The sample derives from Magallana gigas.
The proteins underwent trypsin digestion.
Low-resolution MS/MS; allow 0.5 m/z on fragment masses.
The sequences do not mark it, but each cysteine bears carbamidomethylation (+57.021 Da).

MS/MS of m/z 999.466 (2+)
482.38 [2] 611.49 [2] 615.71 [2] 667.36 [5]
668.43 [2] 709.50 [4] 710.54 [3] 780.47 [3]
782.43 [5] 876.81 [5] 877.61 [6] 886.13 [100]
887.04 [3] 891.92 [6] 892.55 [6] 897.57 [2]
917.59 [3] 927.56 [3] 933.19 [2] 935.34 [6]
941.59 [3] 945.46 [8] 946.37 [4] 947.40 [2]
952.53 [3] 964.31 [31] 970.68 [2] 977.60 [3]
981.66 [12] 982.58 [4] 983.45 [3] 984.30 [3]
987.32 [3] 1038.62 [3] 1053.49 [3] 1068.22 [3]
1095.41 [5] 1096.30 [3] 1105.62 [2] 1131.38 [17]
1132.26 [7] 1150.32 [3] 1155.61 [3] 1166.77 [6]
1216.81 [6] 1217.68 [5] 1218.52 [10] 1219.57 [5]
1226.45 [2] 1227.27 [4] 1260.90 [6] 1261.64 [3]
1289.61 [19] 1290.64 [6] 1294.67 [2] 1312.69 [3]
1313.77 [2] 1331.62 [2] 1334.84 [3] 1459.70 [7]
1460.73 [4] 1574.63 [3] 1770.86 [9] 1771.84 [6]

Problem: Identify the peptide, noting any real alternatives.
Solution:
* VQPVDGIASWYDYENNK - 99%

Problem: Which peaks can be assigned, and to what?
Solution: 667.36 y5, 782.43 y6, 945.46 y7, 1131.38 y8, 1218.52 y9, 1289.61 y10, 1459.70 y12, 1574.63 y13, 1770.86 y15, 886.13 y15^2, 709.50 b7, 780.47 b8, 1053.49 b10, 1331.62 b12, 668.43 y5 iso1, 946.37 y7 iso1, 1132.26 y8 iso1, 1219.57 y9 iso1, 1290.64 y10 iso1, 1460.73 y12 iso1, 1771.84 y15 iso1